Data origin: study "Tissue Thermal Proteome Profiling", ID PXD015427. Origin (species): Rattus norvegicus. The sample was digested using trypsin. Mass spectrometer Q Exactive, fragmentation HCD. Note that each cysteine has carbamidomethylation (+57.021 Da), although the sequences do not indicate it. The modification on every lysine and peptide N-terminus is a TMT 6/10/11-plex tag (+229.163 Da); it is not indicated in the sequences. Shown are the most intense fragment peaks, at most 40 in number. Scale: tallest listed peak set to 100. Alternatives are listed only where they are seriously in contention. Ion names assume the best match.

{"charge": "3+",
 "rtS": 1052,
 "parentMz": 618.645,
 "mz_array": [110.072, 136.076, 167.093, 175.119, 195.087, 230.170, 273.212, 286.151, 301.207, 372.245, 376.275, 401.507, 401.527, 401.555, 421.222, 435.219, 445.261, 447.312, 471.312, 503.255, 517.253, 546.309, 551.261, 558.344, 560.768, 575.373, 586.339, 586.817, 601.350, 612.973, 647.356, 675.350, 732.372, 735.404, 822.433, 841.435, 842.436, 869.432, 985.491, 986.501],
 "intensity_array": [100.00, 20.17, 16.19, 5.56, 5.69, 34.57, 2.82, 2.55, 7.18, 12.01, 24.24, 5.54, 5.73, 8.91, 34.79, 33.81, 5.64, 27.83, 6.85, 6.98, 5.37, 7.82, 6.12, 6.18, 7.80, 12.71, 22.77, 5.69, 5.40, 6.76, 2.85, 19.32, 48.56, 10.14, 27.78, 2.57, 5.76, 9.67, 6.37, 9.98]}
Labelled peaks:
  376.28 y1
  447.31 y2
  575.37 y3
  735.40 y4
  822.43 y5
  985.49 y6
  445.26 b2
  546.31 b3
  675.35 b4
  732.37 b5
  869.43 b6
  435.22 b6^2+
  558.34 y3-NH3
  551.26 b8-H2O^2+
  647.36 a4
  841.44 a6
  612.97 precursor-NH3^3+
  167.09 int(GH-CO)
  195.09 int(GH)
  110.07 H immonium
  136.08 Y immonium
  230.17 tag ion
Rank 1: SQTEGHYSCQAK
Confidence: near certain, 99%
Molecular formula: C72[13C]8H126N20[15N]2O26S
Calculated monoisotopic mass: 1852.9143 Da
Explained intensity: 73%
Protein: P2Y purinoceptor 14 (P2ry14, O35881)
Location: 259-270
Taxon: Rattus norvegicus
Neutral mass: 1852.913 Da
Stretches of unproven order: S1-Q2